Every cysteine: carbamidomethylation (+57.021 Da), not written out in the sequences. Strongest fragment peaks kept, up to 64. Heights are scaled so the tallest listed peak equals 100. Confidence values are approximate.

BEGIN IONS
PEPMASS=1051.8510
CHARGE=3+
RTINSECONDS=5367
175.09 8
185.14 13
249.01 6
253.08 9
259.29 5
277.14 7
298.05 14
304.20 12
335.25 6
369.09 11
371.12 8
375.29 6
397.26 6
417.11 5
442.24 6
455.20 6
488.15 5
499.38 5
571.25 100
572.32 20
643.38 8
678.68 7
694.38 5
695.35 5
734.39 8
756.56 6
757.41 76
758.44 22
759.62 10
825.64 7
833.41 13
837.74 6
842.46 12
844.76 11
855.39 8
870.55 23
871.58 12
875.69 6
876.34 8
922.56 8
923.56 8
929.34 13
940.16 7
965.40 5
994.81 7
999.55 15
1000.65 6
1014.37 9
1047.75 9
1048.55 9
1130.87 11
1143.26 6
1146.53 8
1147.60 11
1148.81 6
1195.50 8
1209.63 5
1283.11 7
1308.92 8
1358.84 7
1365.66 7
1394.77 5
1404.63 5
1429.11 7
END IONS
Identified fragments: 571.25 [y5], 757.41 [y6], 870.55 [y7], 758.44 [y6 isotope], 572.32 [y5 isotope], 999.55 [y8], 185.14 [b2], 304.20 [y2], 842.46 [b9], 871.58 [y7 isotope], 1147.60 [y20-H2O²⁺], 1014.37 [y28³⁺], 1146.53 [y9], 175.09 [y1], 1195.50 [b12], 1283.11 [b24-H2O²⁺], 940.16 [b19²⁺], 1365.66 [b14], 875.69 [b18²⁺], 1000.65 [y8 isotope], 397.26 [b4], 1404.63 [y11]
Best candidate: LAIVSTEAGHTDLGPTDAEEFEIWPAVER [confident]
Modifications: none | Formula: C140H213N35O48 | Intensity explained: 56% | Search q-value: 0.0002 | Observed mass: 3152.531 Da

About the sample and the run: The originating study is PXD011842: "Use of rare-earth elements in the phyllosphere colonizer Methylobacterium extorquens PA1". Taxonomy: Methylorubrum extorquens PA1. Conditions of this sample: strain: PA1; material: bacterial cells. Digestion: trypsin. Instrument and fragmentation method: Orbitrap Fusion, HCD. The fragment scans are low resolution (about ±0.5 m/z).